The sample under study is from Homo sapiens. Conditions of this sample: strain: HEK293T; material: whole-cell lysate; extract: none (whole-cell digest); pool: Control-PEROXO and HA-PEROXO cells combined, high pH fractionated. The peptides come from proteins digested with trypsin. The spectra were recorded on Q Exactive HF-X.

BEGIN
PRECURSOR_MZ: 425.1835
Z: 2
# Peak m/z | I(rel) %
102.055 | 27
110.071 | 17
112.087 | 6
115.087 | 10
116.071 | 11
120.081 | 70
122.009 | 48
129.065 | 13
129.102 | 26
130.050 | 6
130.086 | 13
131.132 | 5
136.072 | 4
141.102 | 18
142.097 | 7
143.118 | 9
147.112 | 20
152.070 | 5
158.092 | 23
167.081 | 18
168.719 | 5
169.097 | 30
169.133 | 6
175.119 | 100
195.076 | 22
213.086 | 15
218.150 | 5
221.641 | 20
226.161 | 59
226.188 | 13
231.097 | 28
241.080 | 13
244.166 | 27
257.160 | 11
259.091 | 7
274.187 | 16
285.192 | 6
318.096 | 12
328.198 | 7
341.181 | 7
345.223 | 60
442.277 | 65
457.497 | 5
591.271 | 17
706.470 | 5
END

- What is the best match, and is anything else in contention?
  {"EEC[Methylthio]PAVR": "99%"}

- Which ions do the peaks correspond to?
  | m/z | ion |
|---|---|
| 175.12 | y1 |
| 274.19 | y2 |
| 345.22 | y3 |
| 442.28 | y4 |
| 221.64 | y4(2+) |
| 591.27 | y5 |
| 259.09 | b2 |
| 158.09 | y1-NH3 |
| 257.16 | y2-NH3 |
| 328.20 | y3-NH3 |
| 241.08 | b2-H2O |
| 102.06 | a1 |
| 231.10 | a2 |
| 141.10 | internal PA-CO |
| 169.10 | internal PA |
| 112.09 | R-NH3 immonium |

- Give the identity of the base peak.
  For m/z 175.119, the assignment is y1: the last residue (R), charge 1+.

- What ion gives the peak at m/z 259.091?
  mz=259.091; ion=b2; description=the first 2 residues (EE), charge 1+

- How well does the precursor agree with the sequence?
  Theoretical m/z = 425.1833, thus error = +0.5 ppm.

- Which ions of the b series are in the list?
  b2.